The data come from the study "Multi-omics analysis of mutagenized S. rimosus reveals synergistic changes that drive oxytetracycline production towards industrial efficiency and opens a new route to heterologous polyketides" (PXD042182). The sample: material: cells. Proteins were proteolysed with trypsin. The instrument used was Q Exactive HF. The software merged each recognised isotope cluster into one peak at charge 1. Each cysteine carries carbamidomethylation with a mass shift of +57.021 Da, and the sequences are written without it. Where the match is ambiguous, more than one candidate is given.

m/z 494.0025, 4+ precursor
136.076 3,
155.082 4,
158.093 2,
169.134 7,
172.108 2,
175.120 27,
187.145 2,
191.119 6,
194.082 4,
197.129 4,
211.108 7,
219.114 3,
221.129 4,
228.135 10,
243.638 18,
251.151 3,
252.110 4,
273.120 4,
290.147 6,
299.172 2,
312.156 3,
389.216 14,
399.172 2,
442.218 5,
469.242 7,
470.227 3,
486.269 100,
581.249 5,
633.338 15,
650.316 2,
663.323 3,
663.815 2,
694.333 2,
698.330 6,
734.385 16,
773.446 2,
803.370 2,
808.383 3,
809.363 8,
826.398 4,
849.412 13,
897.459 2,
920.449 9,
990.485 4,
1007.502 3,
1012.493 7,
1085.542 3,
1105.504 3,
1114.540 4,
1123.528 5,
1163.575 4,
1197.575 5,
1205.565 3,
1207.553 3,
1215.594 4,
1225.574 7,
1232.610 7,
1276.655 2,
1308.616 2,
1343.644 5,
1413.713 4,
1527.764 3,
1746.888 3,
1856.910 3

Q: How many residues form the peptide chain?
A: 17 amino acid residues.

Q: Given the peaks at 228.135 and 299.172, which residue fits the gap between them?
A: The gap equals 71.037 and corresponds to alanine (A), which has a residue mass of 71.037.

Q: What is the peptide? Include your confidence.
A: VQAFNHLDKADTFPVDR
Reliability: 99%

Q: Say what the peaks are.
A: 486.269 y4 | 175.120 y1 | 243.638 y4++ | 734.385 y6 | 633.338 y5 | 389.216 y3 | 849.412 y7 | 228.135 b2 | 920.449 y8 | 211.108 b2-NH3 | 469.242 y4-NH3 | 169.134 int PV-CO | 191.119 int AF-CO | 290.147 y2 | 1413.713 y12 | 1163.575 y10 | 273.120 y2-NH3 | 197.129 int PV | 252.110 int NH | 1856.910 y16-NH3 | 219.114 int AF | 312.156 int PVD | 1527.764 y13 | 251.151 int HL | 299.172 b3 | 158.093 y1-NH3 | 1276.655 y11